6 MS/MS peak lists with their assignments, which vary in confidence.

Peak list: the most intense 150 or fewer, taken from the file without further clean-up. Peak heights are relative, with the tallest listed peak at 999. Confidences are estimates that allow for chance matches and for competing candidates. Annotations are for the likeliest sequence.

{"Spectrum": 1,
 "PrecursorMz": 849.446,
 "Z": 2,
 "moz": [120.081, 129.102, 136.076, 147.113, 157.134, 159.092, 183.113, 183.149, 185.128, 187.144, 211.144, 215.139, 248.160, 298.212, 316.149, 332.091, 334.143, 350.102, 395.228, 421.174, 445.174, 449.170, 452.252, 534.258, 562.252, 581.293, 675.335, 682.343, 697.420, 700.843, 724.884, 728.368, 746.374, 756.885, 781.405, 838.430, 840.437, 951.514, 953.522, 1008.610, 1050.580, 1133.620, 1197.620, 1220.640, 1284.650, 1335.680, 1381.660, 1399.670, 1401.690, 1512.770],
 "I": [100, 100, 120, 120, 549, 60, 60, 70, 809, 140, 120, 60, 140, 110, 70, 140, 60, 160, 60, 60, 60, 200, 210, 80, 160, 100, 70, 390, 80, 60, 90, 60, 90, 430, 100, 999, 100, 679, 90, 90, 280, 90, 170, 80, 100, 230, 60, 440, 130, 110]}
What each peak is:
147.113	y1+ +K
951.514	y8+
1050.580	y9+ +V
1197.620	y10+ +M(ox)
1284.650	y11+ +S
1512.770	y13+ +EV
756.885	y13++
185.128	b2+ +AI
746.374	b7+
129.102	y1-H2O+
1133.620	y10-CH4SO+
724.884	y13-CH4SO++
395.228	b4-H2O+
728.368	b7-H2O+
157.134	a2+
840.437	parent-NH3++
316.149	internal EVS
334.143	internal VSM(ox)
136.076	immonium Y
Leading candidate: AIEVSM(ox)VVRAYDSLK picked at isotope +1
Conf.: 0.45

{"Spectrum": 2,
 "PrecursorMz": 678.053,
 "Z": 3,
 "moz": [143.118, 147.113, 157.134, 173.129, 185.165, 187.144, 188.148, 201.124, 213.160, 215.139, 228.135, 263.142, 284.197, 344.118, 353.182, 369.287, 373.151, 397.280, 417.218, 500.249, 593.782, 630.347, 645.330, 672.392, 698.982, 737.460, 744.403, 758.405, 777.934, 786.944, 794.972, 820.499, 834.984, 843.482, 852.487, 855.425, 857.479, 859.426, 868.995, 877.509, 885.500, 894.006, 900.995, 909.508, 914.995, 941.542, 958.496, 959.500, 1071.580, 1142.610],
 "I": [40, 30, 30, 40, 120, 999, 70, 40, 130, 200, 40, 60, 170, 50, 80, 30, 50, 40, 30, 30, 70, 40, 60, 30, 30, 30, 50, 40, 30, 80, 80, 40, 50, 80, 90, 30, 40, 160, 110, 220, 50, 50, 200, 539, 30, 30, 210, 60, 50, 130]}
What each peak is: nothing assigned
Leading candidate: no confident match

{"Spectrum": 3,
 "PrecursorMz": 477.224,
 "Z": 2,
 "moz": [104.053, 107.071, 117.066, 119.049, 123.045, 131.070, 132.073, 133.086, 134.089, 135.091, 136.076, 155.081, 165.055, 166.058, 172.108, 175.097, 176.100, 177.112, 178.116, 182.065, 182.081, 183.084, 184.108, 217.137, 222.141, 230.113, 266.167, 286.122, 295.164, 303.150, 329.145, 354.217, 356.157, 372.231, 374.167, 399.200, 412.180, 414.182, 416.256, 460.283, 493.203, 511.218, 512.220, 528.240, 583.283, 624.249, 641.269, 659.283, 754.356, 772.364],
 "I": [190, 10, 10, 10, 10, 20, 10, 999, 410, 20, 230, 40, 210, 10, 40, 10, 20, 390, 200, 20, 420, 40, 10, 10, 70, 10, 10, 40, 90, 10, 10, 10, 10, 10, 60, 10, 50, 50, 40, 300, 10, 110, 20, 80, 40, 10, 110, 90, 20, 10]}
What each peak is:
182.081	y1+ +Y
295.164	y2+ +I
230.113	b2+ +QT
374.167	b4+ +GS
528.240	b6+ +PG
659.283	b7+ +M
772.364	b8+ +I
356.157	b4-H2O+
511.218	b6-NH3+
641.269	b7-H2O+
754.356	b8-H2O+
286.122	internal PGM
104.053	immonium M
136.076	immonium Y
183.084	y1+ isotope
512.220	b6-NH3+ isotope
Leading candidate: QTGSPGMIY
Conf.: 0.99

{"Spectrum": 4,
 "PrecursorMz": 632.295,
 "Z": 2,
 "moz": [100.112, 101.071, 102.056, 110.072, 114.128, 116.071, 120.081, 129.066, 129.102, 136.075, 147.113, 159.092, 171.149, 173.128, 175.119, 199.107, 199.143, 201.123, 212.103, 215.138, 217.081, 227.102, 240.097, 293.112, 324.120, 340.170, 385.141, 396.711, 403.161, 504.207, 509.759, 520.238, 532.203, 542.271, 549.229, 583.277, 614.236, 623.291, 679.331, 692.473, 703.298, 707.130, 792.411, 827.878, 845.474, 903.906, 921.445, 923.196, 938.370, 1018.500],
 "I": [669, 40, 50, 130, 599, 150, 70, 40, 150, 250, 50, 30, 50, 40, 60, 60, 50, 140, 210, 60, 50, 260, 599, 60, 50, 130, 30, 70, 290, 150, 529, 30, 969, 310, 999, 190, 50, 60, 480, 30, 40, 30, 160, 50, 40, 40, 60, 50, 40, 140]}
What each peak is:
175.119	y1+ +R
542.271	y4+ +GYF
679.331	y5+ +H
340.170	y5++
792.411	y6+ +I
396.711	y6++
1018.500	y8+ +PE
509.759	y8++
324.120	b3-H2O+
703.298	b6-H2O+
102.056	a1+
217.081	a2+
110.072	immonium H
120.081	immonium F
136.075	immonium Y
Leading candidate: EDPEIHGYFR picked at isotope +1
Conf.: 0.99

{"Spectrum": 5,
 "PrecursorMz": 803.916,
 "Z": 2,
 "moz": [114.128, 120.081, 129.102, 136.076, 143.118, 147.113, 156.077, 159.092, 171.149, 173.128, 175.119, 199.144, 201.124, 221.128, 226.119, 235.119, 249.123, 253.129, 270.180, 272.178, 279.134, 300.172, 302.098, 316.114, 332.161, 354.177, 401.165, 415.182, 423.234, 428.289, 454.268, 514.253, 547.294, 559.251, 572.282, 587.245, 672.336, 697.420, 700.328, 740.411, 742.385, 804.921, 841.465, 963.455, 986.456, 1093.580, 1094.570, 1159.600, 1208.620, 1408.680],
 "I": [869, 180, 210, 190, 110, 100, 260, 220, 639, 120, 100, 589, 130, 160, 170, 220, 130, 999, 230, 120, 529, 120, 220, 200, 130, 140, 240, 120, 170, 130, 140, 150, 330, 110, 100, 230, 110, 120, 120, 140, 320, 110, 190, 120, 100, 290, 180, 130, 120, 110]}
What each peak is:
156.077	y1+ +H
253.129	y2+ +P
423.234	y4+ +AV
740.411	y7+ +FAV
1093.580	y10+ +PQQ
547.294	y10++
1208.620	y11+ +D
1408.680	y13+ +AE
199.144	b2+ +VV
270.180	b3+ +A
514.253	b5+ +ED
235.119	y2-H2O+
171.149	a2+
316.114	internal AED
354.177	internal PQQ
415.182	internal VAED
572.282	internal PQQFA
120.081	immonium F
Leading candidate: VVAEDPQQFAVAVPH
Conf.: 0.99

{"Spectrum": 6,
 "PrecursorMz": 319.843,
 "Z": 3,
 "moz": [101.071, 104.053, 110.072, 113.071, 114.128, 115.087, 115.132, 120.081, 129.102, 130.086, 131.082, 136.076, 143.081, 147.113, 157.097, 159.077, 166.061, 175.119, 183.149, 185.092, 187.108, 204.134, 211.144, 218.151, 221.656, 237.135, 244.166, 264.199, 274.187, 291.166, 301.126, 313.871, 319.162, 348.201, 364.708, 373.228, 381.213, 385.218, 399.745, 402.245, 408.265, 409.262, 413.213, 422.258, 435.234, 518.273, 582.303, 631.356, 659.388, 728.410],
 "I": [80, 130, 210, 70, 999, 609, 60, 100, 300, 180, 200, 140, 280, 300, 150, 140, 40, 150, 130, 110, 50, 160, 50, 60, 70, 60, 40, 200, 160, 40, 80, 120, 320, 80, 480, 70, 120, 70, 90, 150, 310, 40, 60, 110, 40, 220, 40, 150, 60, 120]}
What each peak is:
147.113	y1+ +K
218.151	y2+ +A
381.213	y3+ +Y
518.273	y4+ +H
631.356	y5+ +L
728.410	y6+ +P
364.708	y6++
143.081	b2+ +AA
129.102	y1-H2O+
130.086	y1-NH3+
435.234	y8-NH3++
115.087	a2+
348.201	internal PLH
582.303	internal PLHYA
110.072	immonium H
136.076	immonium Y
Leading candidate: AASPLHYAK
Conf.: 0.99

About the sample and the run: The sample was taken from Mus musculus. Cleavage enzyme: trypsin. Source instrument: Q Exactive.